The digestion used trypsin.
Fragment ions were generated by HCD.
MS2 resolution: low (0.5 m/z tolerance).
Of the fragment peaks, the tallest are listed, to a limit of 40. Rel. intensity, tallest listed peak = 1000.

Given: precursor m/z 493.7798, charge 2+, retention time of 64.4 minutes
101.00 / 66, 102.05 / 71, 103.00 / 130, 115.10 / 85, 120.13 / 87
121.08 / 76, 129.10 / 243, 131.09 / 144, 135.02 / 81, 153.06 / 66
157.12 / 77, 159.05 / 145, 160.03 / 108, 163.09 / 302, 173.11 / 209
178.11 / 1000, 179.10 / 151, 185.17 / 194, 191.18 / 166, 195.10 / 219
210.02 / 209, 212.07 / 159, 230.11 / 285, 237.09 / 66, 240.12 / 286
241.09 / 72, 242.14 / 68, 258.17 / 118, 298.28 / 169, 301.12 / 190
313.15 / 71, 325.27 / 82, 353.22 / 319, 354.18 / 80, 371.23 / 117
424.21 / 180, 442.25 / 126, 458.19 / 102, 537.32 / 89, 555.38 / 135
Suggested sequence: EQLALIAGTA
How sure: almost certain
Mods: none; Error: +0.6 ppm; Cleavages seen: 5 of 9; Neutral mass: 985.545 Da; Termini: one end was not made by the enzyme; Stretches of unproven order: E1-Q2, I6-G8, T9-A10
Interpreted peaks: 353.22 b3-H2O, 240.12 b2-H2O, 230.11 a2 or y3-H2O, 173.11 y2-H2O, 424.21 b4-H2O, 191.18 y2, 555.38 b5, 442.25 b4, 258.17 b2, 371.23 b3, 537.32 b5-H2O, 102.05 a1